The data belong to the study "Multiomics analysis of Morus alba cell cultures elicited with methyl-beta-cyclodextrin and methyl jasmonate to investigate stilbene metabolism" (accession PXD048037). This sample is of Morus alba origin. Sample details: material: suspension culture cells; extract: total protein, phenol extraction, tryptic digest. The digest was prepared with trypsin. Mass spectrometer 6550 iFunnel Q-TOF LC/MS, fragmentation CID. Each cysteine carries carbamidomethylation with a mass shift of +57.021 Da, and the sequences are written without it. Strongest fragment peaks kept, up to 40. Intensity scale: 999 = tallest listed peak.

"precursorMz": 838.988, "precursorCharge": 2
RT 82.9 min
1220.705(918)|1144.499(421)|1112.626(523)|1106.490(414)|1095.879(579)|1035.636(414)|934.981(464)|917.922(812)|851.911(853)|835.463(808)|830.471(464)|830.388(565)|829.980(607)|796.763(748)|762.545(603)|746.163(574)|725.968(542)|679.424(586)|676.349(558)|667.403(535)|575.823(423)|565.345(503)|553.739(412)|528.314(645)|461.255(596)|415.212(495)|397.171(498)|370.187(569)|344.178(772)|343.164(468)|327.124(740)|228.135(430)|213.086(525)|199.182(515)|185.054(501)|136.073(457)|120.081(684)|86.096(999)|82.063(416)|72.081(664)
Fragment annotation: 86.10 is immonium L/I, 120.08 is immonium F, 213.09 is b2-H2O, 344.18 is b3, 565.35 is y5, 667.40 is y13^2+, 829.98 is precursor-H2O^2+, 830.47 is precursor-NH3^2+, 1035.64 is y9, 1112.63 is b11, 1220.71 is y12
Shortlist: {"ETLIAGGPFILPLAHK": 0.90}
Calculated monoisotopic mass: 1675.9661 Da
Explained intensity: 30%
Bonds covered: 4 of 15
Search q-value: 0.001
Residues the ladder does not order: E1-L3, A5-G7, P8-L11, P12-K16